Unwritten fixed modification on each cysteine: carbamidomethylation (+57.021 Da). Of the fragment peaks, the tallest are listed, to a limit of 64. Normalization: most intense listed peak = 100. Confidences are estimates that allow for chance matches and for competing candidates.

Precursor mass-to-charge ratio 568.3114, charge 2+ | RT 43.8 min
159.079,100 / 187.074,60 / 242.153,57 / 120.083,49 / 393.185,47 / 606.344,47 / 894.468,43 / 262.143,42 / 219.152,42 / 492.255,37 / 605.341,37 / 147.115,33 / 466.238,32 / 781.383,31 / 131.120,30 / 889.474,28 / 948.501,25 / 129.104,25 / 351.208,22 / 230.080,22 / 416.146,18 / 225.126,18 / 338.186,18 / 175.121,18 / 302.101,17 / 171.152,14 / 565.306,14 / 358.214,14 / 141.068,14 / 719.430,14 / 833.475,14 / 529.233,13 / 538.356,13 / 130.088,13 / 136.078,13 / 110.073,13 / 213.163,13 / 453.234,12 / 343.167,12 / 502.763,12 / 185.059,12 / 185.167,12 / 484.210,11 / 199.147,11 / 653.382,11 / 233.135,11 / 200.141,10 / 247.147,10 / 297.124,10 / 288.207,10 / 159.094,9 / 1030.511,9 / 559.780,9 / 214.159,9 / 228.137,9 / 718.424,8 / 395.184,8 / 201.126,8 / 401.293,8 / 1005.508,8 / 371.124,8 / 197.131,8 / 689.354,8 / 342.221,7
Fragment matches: 147.115: y1, 351.208: y3, 466.238: y4, 565.306: y5, 781.383: y7, 894.468: y8, 242.153: b2, 129.104: y1-H2O, 130.088: y1-NH3, 1005.508: y9-NH3, 502.763: y9-H2O^2, 225.126: b2-NH3, 214.159: a2, 120.083: imm. F
Call: IQISEVN(deam)GFK (confidence 99%)
Mass error: +14.2 ppm
Explained intensity: 28%
Backbone bonds with an ion: 6 of 9
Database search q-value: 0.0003
Neutral mass: 1134.608 Da

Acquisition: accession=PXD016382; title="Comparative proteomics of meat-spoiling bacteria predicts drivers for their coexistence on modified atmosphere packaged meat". Sample conditions: material: bacterial cells; medium: meat simulation medium; time: exponential growth phase. Peptides were generated by digestion with trypsin. Spectra from Q Exactive HF-X, fragmentation method HCD.